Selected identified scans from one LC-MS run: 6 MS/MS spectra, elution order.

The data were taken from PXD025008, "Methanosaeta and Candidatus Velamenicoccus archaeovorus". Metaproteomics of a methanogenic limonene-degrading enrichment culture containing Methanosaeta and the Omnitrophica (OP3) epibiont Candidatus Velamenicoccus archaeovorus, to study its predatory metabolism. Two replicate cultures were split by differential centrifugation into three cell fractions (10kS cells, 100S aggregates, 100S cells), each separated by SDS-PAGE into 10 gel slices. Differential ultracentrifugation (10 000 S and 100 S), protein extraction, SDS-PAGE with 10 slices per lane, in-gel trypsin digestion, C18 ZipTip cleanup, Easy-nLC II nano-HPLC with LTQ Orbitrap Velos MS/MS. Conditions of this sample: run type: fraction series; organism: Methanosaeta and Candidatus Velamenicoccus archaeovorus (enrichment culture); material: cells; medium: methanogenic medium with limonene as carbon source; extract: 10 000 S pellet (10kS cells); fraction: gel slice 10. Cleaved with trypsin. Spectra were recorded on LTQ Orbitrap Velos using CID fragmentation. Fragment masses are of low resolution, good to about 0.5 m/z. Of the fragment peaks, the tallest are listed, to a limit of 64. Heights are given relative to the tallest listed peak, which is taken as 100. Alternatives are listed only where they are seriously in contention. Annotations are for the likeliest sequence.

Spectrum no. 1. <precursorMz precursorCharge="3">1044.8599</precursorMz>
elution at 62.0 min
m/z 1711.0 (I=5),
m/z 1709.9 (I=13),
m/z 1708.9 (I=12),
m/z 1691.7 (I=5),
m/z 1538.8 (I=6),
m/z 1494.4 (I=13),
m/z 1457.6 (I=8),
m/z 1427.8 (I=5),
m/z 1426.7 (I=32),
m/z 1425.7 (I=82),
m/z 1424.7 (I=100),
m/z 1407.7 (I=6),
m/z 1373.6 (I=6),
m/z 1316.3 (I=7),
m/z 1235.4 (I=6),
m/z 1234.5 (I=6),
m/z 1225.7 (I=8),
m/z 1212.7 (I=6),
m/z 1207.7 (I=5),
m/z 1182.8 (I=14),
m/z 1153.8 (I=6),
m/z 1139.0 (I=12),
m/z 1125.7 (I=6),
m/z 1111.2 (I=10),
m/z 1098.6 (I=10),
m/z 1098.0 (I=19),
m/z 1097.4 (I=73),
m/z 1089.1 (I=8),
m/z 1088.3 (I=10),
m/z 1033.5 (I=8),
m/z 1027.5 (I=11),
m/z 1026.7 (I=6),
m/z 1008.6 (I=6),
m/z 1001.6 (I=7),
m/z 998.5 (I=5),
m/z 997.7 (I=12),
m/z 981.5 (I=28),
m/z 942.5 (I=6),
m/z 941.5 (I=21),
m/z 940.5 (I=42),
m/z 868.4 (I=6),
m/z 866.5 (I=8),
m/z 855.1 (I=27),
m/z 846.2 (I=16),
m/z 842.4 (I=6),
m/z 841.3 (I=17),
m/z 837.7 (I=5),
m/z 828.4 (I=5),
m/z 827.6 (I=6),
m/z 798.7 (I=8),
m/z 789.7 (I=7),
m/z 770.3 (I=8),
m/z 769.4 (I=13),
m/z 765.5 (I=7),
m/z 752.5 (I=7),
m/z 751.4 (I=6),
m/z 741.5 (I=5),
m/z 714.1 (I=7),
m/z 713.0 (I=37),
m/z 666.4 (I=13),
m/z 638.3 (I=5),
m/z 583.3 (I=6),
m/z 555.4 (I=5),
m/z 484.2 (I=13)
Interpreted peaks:
y5	666.4
y6	765.5
y7	866.5
y8	997.7
y10	1212.7
y12	1424.7
y12++	713.0
y13++	769.4
y19++	1097.4
y20++	1153.8
b8	827.6
b9	940.5
b11++	583.3
b15++	798.7
b16	1708.9
b16++	855.1
y12-NH3	1407.7
y15-H2O++	868.4
y19-H2O++	1088.3
b16-H2O++	846.2
b9 iso1	941.5
y8 iso1	998.5
y12 iso1	1425.7
b16 iso1	1709.9
Suggested sequence: VEEVKGGQIPQLTDTLPDTNMTVYDQIK
Posterior probability: 0.90
PTMs: none; Molecular formula: C136H222N34O48S

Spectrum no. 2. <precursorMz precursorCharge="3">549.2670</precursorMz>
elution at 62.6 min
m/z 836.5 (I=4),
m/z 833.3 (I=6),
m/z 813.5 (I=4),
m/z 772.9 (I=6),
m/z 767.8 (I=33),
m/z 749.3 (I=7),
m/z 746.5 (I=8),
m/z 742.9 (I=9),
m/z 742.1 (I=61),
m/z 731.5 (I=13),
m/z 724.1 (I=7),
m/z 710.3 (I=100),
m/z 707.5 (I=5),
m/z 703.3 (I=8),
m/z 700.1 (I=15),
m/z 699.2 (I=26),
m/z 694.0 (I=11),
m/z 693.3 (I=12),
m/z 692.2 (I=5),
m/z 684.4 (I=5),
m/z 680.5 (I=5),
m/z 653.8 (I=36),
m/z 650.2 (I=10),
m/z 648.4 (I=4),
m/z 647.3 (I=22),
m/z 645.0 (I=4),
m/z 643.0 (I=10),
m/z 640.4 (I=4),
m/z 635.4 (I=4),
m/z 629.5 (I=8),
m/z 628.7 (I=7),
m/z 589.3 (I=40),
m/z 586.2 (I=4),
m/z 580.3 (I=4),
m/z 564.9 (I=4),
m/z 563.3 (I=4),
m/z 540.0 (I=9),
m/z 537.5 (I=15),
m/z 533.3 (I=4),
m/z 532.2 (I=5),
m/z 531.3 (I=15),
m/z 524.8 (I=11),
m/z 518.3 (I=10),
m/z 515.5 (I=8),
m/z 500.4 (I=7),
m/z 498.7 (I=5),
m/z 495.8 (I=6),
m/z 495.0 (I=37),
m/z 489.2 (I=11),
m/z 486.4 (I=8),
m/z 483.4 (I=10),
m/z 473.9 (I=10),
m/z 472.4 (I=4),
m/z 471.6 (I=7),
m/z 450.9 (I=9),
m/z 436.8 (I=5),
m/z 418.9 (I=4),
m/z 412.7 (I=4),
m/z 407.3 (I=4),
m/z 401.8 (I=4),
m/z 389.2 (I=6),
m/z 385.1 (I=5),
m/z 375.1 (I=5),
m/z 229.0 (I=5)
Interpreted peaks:
y3	389.2
y4	518.3
y5	647.3
y6	746.5
y11++	693.3
y12++	742.1
b5	640.4
b6++	385.1
b7++	450.9
b9++	564.9
y12+++ or y8-H2O++	495.0
y5 iso1	648.4
Suggested sequence: YPELHEMVEELTR
Posterior probability: 0.99
PTMs: none; Molecular formula: C72H112N18O24S

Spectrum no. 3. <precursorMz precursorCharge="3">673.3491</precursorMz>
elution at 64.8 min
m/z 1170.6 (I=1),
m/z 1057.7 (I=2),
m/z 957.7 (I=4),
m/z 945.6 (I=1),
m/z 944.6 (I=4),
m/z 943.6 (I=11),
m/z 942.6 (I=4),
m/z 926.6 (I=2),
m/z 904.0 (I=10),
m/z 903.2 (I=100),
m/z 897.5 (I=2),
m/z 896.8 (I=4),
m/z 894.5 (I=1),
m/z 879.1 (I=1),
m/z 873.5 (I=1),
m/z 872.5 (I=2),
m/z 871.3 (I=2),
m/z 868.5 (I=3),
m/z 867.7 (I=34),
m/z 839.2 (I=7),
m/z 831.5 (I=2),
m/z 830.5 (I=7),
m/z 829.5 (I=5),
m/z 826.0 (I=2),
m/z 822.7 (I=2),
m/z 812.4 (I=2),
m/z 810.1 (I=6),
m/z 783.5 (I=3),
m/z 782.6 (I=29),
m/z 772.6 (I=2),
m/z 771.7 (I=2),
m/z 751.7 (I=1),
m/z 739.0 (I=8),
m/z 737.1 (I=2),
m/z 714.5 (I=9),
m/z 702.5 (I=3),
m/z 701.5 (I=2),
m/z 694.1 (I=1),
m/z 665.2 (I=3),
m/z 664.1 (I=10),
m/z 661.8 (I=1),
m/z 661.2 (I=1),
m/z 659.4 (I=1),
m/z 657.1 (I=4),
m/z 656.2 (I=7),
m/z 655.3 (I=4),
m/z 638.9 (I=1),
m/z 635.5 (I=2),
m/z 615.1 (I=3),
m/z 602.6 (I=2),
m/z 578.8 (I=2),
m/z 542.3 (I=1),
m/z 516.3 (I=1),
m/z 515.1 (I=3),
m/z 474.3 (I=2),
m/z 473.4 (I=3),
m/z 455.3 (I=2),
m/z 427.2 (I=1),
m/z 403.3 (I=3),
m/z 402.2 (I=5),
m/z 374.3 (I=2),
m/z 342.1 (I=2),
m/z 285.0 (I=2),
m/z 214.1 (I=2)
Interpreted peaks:
y11++	615.1
y13++	739.0
y14++	782.6
y15++	839.2
y16++	867.7
y17++	903.2
y18+++	635.5
b2	214.1
y5-H2O	655.3
y18-H2O++	943.6
b9-H2O	829.5
Suggested sequence: NVAGISFTGENAALEIFHK
Posterior probability: 0.90
PTMs: none; Molecular formula: C91H140N24O28

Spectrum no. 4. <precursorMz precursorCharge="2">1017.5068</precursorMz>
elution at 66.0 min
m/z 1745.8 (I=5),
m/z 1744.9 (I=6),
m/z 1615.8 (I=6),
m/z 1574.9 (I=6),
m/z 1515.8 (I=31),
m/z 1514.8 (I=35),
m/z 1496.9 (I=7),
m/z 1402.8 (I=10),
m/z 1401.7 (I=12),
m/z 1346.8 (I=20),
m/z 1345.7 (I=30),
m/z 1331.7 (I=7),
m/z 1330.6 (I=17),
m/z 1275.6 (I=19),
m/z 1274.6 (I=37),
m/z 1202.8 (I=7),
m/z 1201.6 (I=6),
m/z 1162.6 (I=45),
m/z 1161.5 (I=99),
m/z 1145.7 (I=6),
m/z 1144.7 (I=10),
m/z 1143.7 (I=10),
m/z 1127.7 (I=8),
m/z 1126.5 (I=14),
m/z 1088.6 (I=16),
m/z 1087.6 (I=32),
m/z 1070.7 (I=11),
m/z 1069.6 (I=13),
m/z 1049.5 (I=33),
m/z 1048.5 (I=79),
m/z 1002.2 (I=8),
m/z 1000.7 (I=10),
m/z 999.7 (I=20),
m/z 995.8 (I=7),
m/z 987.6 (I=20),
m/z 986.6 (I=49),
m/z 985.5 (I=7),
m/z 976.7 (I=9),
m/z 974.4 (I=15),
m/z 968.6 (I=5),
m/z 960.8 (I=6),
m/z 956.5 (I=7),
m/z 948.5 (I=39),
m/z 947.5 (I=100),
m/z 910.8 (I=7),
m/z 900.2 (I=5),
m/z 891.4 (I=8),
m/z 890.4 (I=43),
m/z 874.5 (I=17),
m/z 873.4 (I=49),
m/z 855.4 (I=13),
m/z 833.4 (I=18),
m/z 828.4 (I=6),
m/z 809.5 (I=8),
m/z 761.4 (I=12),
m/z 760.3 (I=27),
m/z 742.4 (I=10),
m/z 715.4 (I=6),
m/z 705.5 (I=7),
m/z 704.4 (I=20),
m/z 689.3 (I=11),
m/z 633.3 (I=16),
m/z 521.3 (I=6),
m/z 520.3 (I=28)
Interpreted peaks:
y4	520.3
y5	633.3
y6	704.4
y7	833.4
y8	890.4
y9	947.5
y10	1048.5
y11	1161.5
y12	1274.6
y13	1345.7
b6	689.3
b7	760.3
b8	873.4
b9	986.6
b10	1087.6
b11	1144.7
b12	1201.6
b13	1330.6
b14	1401.7
b15	1514.8
b16	1615.8
b17	1744.9
y11-H2O	1143.7
b7-H2O	742.4
b8-H2O	855.4
b9-H2O	968.6
b10-H2O	1069.6
b11-H2O	1126.5
b15-H2O	1496.9
y4 iso1	521.3
y6 iso1	705.5
b7 iso1	761.4
b8 iso1	874.5
y8 iso1	891.4
y9 iso1	948.5
b9 iso1	987.6
y10 iso1	1049.5
b10-H2O iso1	1070.7
b10 iso1	1088.6
b11-H2O iso1	1127.7
b11 iso1	1145.7
y11 iso1	1162.6
y12 iso1	1275.6
b13 iso1	1331.7
y13 iso1	1346.8
b14 iso1	1402.8
b15 iso1	1515.8
b17 iso1	1745.8
Suggested sequence: AM(+15.99)IEDIAILTGGEAITEDR
Posterior probability: 0.99
PTMs: oxidation on M2; Molecular formula: C85H144N22O33S

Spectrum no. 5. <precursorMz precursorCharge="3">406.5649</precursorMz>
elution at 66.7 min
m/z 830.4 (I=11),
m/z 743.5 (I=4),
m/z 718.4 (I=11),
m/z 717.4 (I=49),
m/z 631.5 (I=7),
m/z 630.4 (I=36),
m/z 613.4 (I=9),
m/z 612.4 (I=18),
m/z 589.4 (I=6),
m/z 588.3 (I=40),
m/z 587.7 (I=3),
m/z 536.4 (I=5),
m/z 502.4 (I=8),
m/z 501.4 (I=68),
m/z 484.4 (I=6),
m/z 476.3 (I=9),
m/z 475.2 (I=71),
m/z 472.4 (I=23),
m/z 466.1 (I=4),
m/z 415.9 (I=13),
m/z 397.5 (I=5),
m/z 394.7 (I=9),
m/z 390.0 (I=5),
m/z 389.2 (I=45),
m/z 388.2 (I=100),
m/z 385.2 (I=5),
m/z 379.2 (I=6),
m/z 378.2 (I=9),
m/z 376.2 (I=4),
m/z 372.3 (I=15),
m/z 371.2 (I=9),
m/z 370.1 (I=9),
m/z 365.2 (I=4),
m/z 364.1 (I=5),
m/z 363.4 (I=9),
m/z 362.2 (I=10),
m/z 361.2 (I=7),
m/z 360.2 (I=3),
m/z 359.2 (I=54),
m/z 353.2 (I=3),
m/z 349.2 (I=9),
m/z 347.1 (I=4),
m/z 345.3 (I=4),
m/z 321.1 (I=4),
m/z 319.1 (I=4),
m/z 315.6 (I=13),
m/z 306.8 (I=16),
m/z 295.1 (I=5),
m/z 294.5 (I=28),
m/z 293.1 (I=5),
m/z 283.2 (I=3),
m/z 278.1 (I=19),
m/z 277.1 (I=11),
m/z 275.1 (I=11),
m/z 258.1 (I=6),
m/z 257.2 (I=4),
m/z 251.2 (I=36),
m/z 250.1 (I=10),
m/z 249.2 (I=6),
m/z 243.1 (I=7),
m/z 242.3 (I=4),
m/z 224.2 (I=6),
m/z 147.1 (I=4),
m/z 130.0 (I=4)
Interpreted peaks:
y1	147.1
y2	275.1
y3	388.2
y4	501.4
y4++	251.2
y5	630.4
y5++	315.6
y6	743.5
y6++	372.3
b3	362.2
b4	475.2
b5	588.3
b5++	294.5
b6	717.4
b6++	359.2
b7	830.4
b7++	415.9
b8++	472.4
y2-H2O	257.2
y2-NH3	258.1
y4-NH3	484.4
y5-H2O	612.4
y5-H2O++	306.8
b4 iso1	476.3
y4 iso1	502.4
b5 iso1	589.4
y5-H2O iso1	613.4
y5 iso1	631.5
b6 iso1	718.4
Suggested sequence: M(+15.99)DVILELLQK
Posterior probability: 0.99
PTMs: oxidation on M1; Molecular formula: C54H96N12O17S

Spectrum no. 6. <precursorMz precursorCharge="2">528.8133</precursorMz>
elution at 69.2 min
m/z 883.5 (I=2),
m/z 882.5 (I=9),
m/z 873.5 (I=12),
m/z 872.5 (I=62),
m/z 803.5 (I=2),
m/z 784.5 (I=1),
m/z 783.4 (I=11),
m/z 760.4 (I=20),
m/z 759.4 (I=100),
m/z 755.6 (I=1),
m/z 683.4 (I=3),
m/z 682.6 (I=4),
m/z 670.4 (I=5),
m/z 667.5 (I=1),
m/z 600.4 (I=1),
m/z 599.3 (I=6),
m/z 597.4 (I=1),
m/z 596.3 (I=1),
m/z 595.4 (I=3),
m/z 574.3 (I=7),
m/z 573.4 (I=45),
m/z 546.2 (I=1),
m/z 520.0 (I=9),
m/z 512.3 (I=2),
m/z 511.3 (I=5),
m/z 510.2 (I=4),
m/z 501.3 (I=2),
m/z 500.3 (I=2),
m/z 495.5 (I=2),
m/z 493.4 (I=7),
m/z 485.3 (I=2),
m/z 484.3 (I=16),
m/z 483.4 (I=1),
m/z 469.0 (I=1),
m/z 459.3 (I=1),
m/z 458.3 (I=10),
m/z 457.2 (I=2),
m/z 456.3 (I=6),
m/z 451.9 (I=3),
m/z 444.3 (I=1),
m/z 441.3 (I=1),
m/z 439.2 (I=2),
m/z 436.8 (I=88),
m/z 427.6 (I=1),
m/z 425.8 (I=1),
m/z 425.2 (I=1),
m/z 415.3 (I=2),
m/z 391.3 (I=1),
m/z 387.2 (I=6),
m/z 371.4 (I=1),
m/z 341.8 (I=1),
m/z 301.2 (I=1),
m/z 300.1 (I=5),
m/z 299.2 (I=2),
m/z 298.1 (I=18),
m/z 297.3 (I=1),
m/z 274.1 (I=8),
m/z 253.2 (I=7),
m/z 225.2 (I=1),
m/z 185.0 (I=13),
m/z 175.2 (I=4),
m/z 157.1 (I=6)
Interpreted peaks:
y1	175.2
y2	274.1
y3	387.2
y4	458.3
y5	573.4
y6	759.4
y7	872.5
y7++	436.8
y8++	493.4
b2	185.0
b3	298.1
b4	484.3
b5	599.3
b6	670.4
b7	783.4
b8	882.5
a4	456.3
prec-H2O++	520.0
y4 iso1	459.3
b4 iso1	485.3
y5 iso1	574.3
b5 iso1	600.4
y6 iso1	760.4
b7 iso1	784.5
y7 iso1	873.5
b8 iso1	883.5
Suggested sequence: ALLWDALVR
Posterior probability: 0.99
PTMs: none; Molecular formula: C50H81N13O12